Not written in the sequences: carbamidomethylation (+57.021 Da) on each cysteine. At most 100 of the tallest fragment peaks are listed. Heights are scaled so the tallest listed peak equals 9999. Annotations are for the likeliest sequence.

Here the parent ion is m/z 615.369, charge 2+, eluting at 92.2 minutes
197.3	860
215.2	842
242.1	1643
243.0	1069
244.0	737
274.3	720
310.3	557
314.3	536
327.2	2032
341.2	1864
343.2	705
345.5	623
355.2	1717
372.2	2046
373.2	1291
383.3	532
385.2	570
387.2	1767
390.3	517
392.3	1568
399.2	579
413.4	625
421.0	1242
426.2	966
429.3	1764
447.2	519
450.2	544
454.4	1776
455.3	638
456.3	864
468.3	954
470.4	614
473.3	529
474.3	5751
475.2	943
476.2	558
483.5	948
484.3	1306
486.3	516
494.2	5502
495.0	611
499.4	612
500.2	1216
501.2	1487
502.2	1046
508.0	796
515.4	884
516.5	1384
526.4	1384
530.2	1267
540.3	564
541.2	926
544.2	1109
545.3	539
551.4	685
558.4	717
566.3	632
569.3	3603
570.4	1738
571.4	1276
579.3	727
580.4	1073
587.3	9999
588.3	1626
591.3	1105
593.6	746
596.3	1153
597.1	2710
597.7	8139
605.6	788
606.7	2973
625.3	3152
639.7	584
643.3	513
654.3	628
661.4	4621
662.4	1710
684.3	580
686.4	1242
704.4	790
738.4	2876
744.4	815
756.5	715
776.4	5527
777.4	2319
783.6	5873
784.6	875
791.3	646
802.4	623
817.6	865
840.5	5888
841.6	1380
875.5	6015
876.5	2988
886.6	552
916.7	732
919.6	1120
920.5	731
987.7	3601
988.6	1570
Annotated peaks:
274.3,y2
387.2,y3
474.3,y4
587.3,y5
686.4,y6
783.6,y7
392.3,y7++
840.5,y8
421.0,y8++
987.7,y9
494.2,y9++
390.3,b3
447.2,b4
544.2,b5
643.3,b6
756.5,b7
456.3,y4-H2O
372.2,b3-H2O
429.3,b4-H2O
625.3,b6-H2O
738.4,b7-H2O
215.2,a2
475.2,y4 M+1
545.3,b5 M+1
588.3,y5 M+1
784.6,y7 M+1
841.6,y8 M+1
988.6,y9 M+1
ID: ELFGPVLSIVR [99%]
Monoisotopic mass: 1228.7180 Da
Intensity explained: 40%
Backbone bonds with an ion: 8 of 10
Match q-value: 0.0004
Order taken from the database: E1-L2, V10-R11

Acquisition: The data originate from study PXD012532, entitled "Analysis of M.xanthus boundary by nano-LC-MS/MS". In terms of species, the sample is from Myxococcus xanthus DK 1622. Sample details: strain: DK1622; material: colony cells from interaction zone; medium: CTT agar (1.5%); pairing: wild type with wild type (non-boundary); genotype: wild type. Protease for the digest: trypsin. Acquisition details: instrument LTQ Orbitrap Velos, fragmentation CID. Fragments were measured at unit resolution, so match them within 0.5 m/z.